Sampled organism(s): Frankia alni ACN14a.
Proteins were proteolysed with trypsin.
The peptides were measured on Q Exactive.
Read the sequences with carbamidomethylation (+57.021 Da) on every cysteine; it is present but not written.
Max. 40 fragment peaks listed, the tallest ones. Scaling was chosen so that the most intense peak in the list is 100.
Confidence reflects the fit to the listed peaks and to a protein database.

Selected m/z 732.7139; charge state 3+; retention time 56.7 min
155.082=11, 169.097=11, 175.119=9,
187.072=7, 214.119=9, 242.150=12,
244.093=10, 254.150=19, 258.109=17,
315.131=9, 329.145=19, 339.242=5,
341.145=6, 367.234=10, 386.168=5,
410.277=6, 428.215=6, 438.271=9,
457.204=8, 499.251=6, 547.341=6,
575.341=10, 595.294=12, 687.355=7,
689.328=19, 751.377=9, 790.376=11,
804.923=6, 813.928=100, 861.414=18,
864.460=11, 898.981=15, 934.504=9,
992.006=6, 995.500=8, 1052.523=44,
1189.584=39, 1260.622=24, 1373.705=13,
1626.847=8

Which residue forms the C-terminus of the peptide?
Arginine, written R.

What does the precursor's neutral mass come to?
From (m/z − 1.00728) × 3 we get 2195.120 Da.

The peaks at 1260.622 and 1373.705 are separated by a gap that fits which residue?
Spacing 113.083 -> leucine or isoleucine (L/I), residue mass 113.084.

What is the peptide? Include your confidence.
AAADAGLPGVLAHGMLTMATATR
Certainty: confident, 99%

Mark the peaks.
155.082 = int PG, 175.119 = y1, 187.072 = int AD, 214.119 = b3, 244.093 = int DAG, 254.150 = int PGV, 258.109 = int AAD, 315.131 = int ADAG, 329.145 = b4, 367.234 = int LPGV, 438.271 = int PGVLA, 457.204 = b6, 595.294 = y11 2+, 687.355 = y13 2+, 751.377 = y7, 804.923 = y16-H2O 2+, 813.928 = y16 2+, 864.460 = y8, 898.981 = y18 2+, 934.504 = y19 2+, 992.006 = y20 2+, 995.500 = y9, 1052.523 = y10, 1189.584 = y11, 1260.622 = y12, 1373.705 = y13, 1626.847 = y16
Likely co-fragmented peptide: IQEGFLDFDATVATPDQMAK/3 at m/z 733.02, with 242.150 = b2, 428.215 = b4, 689.328 = y6, 790.376 = y7, 861.414 = y8